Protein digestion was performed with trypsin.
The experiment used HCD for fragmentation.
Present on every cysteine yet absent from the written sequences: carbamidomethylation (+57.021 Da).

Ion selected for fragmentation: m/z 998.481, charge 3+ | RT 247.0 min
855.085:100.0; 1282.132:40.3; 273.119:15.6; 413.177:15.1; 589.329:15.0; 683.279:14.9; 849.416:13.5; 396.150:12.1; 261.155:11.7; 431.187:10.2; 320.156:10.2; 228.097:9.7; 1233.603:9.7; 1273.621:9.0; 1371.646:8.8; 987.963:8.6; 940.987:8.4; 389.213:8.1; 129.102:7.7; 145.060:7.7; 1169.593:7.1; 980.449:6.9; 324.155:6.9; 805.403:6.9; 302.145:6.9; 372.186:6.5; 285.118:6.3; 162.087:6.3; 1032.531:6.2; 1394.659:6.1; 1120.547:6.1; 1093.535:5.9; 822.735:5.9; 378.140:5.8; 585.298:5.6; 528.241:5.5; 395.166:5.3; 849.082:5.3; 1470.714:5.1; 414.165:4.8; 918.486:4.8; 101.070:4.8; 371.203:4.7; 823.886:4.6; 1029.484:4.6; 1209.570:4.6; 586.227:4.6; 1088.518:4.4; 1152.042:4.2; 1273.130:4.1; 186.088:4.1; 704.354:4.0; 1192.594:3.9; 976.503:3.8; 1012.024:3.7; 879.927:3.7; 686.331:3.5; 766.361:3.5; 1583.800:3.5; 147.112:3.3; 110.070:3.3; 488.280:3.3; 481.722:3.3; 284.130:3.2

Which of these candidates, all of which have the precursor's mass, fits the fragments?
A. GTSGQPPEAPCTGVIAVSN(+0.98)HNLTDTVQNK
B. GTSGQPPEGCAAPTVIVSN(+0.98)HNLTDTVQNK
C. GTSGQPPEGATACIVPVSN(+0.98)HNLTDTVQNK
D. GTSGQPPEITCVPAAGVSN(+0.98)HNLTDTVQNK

B. Number of matched b and y ions: 19 for A, 23 for B, 19 for C and 19 for D.

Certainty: very strong, 99%
Peak labels: 147.112 [y1] | 261.155 [y2] | 389.213 [y3] | 488.280 [y4] | 589.329 [y5] | 704.354 [y6] | 805.403 [y7] | 918.486 [y8] | 1032.531 [y9] | 1169.593 [y10] | 585.298 [y10^2+] | 1371.646 [y12] | 686.331 [y12^2+] | 1470.714 [y13] | 1583.800 [y14] | 940.987 [y17^2+] | 976.503 [y18^2+] | 1012.024 [y19^2+] | 1120.547 [y21^2+] | 1233.603 [y23^2+] | 1282.132 [y24^2+] | 431.187 [b5] | 528.241 [b6] | 129.102 [y1-18] | 371.203 [y3-18] | 372.186 [y3-17] | 1273.130 [y24-18^2+] | 1273.621 [y24-17^2+] | 228.097 [b3-18] | 285.118 [b4-18] | 413.177 [b5-18] | 414.165 [b5-17] | 145.060 [internal-SG] | 186.088 [internal-GQ] | 273.119 [internal-SGQ] | 324.155 [internal-PPE] | 586.227 [internal-PEGCAA] | 101.070 [imm. Q] | 110.070 [imm. H]